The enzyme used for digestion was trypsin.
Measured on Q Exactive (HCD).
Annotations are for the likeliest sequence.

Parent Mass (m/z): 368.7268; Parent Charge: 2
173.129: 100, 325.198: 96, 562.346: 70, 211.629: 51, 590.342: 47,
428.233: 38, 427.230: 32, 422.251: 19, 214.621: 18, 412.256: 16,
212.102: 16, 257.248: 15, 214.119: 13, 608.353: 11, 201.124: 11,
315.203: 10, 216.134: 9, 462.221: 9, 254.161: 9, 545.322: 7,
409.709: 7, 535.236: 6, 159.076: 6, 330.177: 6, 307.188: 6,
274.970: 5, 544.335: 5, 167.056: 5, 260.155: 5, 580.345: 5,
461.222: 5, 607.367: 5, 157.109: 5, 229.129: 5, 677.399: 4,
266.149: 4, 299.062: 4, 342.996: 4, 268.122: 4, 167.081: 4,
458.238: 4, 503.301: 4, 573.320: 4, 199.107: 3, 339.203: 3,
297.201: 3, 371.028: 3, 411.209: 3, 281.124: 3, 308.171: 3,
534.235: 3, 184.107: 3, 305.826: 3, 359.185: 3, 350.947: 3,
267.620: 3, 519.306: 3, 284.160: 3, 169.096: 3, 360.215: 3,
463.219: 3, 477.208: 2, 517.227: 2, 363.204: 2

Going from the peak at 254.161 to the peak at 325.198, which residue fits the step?
gap=71.037; residue=alanine (A); residue mass=71.037

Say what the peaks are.
315.20 y3 +PAK; 412.26 y4 +P; 580.35 y6 +PA; 254.16 b2 +RP; 325.20 b3 +A; 422.25 b4 +P; 211.63 b4^2; 519.31 b5 +P; 260.16 b5^2; 590.34 b6 +A; 201.12 y2-NH3; 307.19 b3-H2O; 308.17 b3-NH3; 573.32 b6-NH3; 297.20 a3; 562.35 a6; 360.22 p-NH3^2; 266.15 int. PAP; 363.20 int. PAPP

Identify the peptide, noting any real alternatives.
{"RPAPPAK": "99%"}

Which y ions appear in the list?
y3, y4 and y6.

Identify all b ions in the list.
b2, b3, b4, b5 and b6.

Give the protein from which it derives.
Histone deacetylase HDT1-like (LOC104212464, A0A1U7VDX6, Nicotiana sylvestris), residues 213 to 219; it is shared, with other genes numbering 1.